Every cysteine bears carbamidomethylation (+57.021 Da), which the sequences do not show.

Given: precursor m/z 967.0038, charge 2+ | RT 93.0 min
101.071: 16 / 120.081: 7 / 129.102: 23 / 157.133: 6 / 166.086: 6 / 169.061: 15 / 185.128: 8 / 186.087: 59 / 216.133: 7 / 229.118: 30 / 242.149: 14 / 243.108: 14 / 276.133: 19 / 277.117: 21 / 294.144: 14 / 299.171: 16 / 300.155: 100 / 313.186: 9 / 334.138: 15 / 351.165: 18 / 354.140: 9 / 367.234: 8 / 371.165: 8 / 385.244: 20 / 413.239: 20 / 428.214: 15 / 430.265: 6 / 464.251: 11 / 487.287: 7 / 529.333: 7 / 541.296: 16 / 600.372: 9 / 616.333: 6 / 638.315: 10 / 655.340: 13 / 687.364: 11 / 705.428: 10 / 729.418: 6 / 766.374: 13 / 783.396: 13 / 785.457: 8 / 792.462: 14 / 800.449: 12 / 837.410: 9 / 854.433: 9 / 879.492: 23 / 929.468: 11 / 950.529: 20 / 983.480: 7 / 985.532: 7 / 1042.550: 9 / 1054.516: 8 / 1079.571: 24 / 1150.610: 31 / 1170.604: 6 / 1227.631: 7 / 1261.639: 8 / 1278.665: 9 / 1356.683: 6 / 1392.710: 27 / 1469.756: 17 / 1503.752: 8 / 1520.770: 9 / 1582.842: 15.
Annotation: 166.086 y1 +F, 294.144 y2 +Q, 351.165 y3 +G, 464.251 y4 +I, 705.428 y6 +KI, 792.462 y7 +S, 879.492 y8 +S, 950.529 y9 +A, 1079.571 y10 +E, 1150.610 y11 +A, 1278.665 y12 +Q, 1392.710 y13 +N, 1520.770 y14 +Q, 229.118 b2 +LD, 300.155 b3 +A, 413.239 b4 +L, 541.296 b5 +Q, 655.340 b6 +N, 783.396 b7 +Q, 854.433 b8 +A, 983.480 b9 +E, 1054.516 b10 +A, 1356.683 b13 +SSK, 1469.756 b14 +I, 1582.842 b15 +I, 276.133 y2-H2O, 277.117 y2-NH3, 334.138 y3-NH3, 1261.639 y12-NH3, 1503.752 y14-NH3, 638.315 b6-NH3, 766.374 b7-NH3, 837.410 b8-NH3, 385.244 a4, 157.133 int. AL-CO, 185.128 int. AL, 186.087 int. GQ, 216.133 int. SK, 242.149 int. LQ, 243.108 int. QN, 299.171 int. IGQ, 313.186 int. ALQ, 371.165 int. QNQ, 428.214 int. DALQ, 101.071 imm Q, 120.081 imm F
What it could be:
1. LDALQNQAEASSKIIGQF - high, 99%
Calculated monoisotopic mass: 1931.9953 Da
Backbone bonds with an ion: 16 of 17
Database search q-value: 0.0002
From protein: Heat shock protein 75 kDa, mitochondrial (TRAP1, Q12931)
Position in protein: 184-201
Taxon: Homo sapiens

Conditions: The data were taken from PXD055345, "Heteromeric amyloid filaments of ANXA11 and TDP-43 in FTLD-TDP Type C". The sample comes from Homo sapiens. Sample details: material: prefrontal cortex, sarkosyl-insoluble filament extract; clinical group: FTLD-TDP type C; extract: sarkosyl-insoluble, chymotrypsin digest; fraction: 4. Proteins were proteolysed with chymotrypsin. MS2 spectra: HCD, acquired on Q Exactive Plus.